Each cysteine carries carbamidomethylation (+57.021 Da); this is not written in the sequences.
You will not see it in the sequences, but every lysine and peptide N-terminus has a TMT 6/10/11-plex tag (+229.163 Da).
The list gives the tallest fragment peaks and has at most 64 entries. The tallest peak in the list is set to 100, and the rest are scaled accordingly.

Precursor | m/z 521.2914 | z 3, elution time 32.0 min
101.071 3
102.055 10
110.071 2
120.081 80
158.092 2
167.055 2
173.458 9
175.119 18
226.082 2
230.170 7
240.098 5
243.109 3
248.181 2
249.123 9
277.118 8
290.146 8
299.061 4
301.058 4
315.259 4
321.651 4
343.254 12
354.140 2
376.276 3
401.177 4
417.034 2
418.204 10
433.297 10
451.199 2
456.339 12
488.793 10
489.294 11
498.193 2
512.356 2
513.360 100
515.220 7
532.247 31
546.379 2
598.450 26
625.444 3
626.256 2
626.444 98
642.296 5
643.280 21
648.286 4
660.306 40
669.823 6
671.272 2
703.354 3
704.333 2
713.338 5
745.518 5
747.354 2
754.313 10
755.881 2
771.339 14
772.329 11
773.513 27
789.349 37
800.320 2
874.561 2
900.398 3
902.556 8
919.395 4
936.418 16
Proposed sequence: LLGIFEQNQDR
Confidence: 99%
PTMs: only the fixed ones | Calculated mass: 1560.8463 Da | Precursor error: +3.9 ppm | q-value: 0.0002
Fragment assignments:
y1 175.119
y2 290.146
y3 418.204
y4 532.247
y5 660.306
y6 789.349
y7 936.418
b1 343.254
b2 456.339
b3 513.360
b4 626.444
b5 773.513
b6 902.556
y1-NH3 158.092
y3-NH3 401.177
y4-NH3 515.220
y5-H2O 642.296
y5-NH3 643.280
y5-H2O++ 321.651
y6-H2O 771.339
y6-NH3 772.329
y7-NH3 919.395
a1 315.259
a4 598.450
a5 745.518
a6 874.561
internal-QN 243.109
internal-FE-CO 249.123
internal-FE 277.118
Q immonium 101.071
E immonium 102.055
F immonium 120.081
whole tag 230.170

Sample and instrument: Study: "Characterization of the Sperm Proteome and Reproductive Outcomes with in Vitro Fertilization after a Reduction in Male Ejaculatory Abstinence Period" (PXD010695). This one is from Homo sapiens. The sample: material: sperm from semen; clinical group: normal. Proteolysis was carried out with trypsin. Run on Orbitrap Fusion, fragmented with HCD.